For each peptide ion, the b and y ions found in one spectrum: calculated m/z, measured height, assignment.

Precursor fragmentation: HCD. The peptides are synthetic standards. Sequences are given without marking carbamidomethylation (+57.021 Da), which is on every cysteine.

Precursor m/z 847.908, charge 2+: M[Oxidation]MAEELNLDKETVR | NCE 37
175.119=0.51 [y1+]
279.083=0.47 [b2+]
350.120=0.18 [b3+]
375.235=0.14 [y3+]
504.278=0.16 [y4+]
632.373=1.00 [y5+]
747.400=0.37 [y6+]
860.484=0.16 [y7+]
974.527=0.77 [y8+]
1087.611=0.67 [y9+]
1216.653=0.41 [y10+]
1345.696=0.32 [y11+]
1416.733=0.50 [y12+]

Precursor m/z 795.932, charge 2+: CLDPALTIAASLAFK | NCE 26
147.113=0.01 [y1+]
274.122=0.43 [b2+]
294.181=0.06 [y2+]
365.218=0.06 [y3+]
389.149=0.97 [b3+]
478.302=0.02 [y4+]
486.202=0.01 [b4+]
557.239=0.12 [b5+]
565.334=0.08 [y5+]
601.861=0.30 [y12++]
636.372=0.11 [y6+]
659.374=0.09 [y13++]
670.323=0.32 [b6+]
707.409=0.21 [y7+]
771.371=0.08 [b7+]
820.493=0.20 [y8+]
884.455=0.04 [b8+]
921.540=0.52 [y9+]
1026.529=0.08 [b10+]
1034.625=0.18 [y10+]
1105.662=0.07 [y11+]
1202.714=1.00 [y12+]
1317.741=0.47 [y13+]

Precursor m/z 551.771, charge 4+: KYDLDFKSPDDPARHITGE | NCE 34
148.060=0.54 [y1+]
205.082=0.51 [y2+]
292.166=0.06 [b2+]
306.130=0.32 [y3+]
403.195=0.03 [y11+++]
407.193=0.12 [b3+]
419.214=0.03 [y4+]
440.735=1.00 [y8++]
474.904=0.03 [y13+++]
498.249=0.09 [y9++]
499.253=0.08 [b8++]
520.277=0.09 [b4+]
523.927=0.08 [y14+++]
547.779=0.03 [b9++]
550.270=0.03 [b14+++]
555.762=0.03 [y10++]
556.273=0.06 [y5+]
595.957=0.15 [b15+++]
599.964=0.03 [y16+++]
604.289=0.26 [y11++]
605.293=0.08 [b10++]
633.651=0.03 [b16+++]
635.304=0.35 [b5+]
638.306=0.03 [y17+++]
647.805=0.31 [y12++]
662.806=0.17 [b11++]
667.334=0.02 [b17+++]
692.660=0.03 [y18+++]
711.852=0.08 [y13++]
712.374=0.11 [y6+]
782.372=0.11 [b6+]
783.411=0.09 [y7+]
785.386=0.02 [y14++]
824.902=0.05 [b14++]
880.464=0.18 [y8+]
893.431=0.09 [b15++]
910.467=0.06 [b7+]
995.490=0.03 [y9+]
997.499=0.03 [b8+]
1110.517=0.02 [y10+]
1207.570=0.02 [y11+]

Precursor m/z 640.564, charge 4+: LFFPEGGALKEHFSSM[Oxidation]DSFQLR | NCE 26
175.119=0.03 [y1+]
261.160=0.39 [b2+]
408.228=0.03 [b3+]
563.330=0.05 [y4+]
642.644=0.03 [y17+++]
650.362=0.05 [y5+]
685.658=0.03 [y18+++]
685.812=0.02 [y11++]
718.009=0.98 [y19+++]
765.389=0.05 [y6+]
767.032=1.00 [y20+++]
816.055=0.08 [y21+++]
963.462=0.14 [y17++]
999.456=0.03 [y8+]
1027.984=0.08 [y18++]
1076.510=0.08 [y19++]
1086.488=0.03 [y9+]

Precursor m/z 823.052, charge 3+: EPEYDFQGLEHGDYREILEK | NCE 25
147.113=0.14 [y1+]
276.155=0.06 [y2+]
356.145=0.06 [b3+]
389.239=0.06 [y3+]
475.769=0.61 [y7++]
561.793=0.11 [y9++]
630.323=0.22 [y10++]
694.844=0.17 [y11++]
751.386=0.08 [y12++]
779.897=1.00 [y13++]
843.926=0.44 [y14++]
917.460=0.78 [y15++]
950.531=0.06 [y7+]
974.974=0.86 [y16++]
1056.505=0.44 [y17++]
1121.027=0.22 [y18++]
1161.021=0.08 [b19++]

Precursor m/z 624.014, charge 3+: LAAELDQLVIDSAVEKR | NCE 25
175.119=0.01 [y1+]
185.128=0.38 [b2+]
256.166=0.09 [b3+]
303.214=0.03 [y2+]
345.201=0.01 [y6++]
385.208=0.07 [b4+]
432.257=0.02 [y3+]
459.256=0.03 [y8++]
498.292=0.02 [b5+]
508.790=0.03 [y9++]
531.325=0.02 [y4+]
565.332=0.03 [y10++]
602.362=0.01 [y5+]
629.362=0.06 [y11++]
686.875=0.24 [y12++]
689.394=0.06 [y6+]
741.378=0.02 [b7+]
743.417=0.34 [y13++]
804.421=0.06 [y7+]
807.938=0.25 [y14++]
843.457=1.00 [y15++]
854.462=0.02 [b8+]
878.976=0.32 [y16++]
917.505=0.09 [y8+]
1016.573=0.05 [y9+]
1129.658=0.02 [y10+]

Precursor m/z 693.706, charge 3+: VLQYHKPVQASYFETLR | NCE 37
175.119=0.44 [y1+]
213.160=0.41 [b2+]
288.203=0.10 [y2+]
333.184=0.02 [y5++]
341.218=0.26 [b3+]
389.251=0.38 [y3+]
414.716=0.01 [y6++]
433.748=0.02 [b7++]
504.282=0.04 [b4+]
518.293=0.37 [y4+]
626.346=0.02 [b11++]
641.341=0.09 [b5+]
655.841=0.02 [y11++]
665.362=0.65 [y5+]
719.888=0.11 [y12++]
769.436=0.09 [b6+]
781.412=0.03 [b13++]
788.418=0.03 [y13++]
828.425=0.37 [y6+]
866.488=0.04 [b7+]
869.949=0.01 [y14++]
915.457=0.55 [y7+]
965.557=0.02 [b8+]
986.494=0.53 [y8+]
990.521=0.01 [y16++]
1114.553=0.22 [y9+]
1213.621=0.08 [y10+]
1310.674=1.00 [y11+]
1438.769=0.10 [y12+]
1575.828=0.02 [y13+]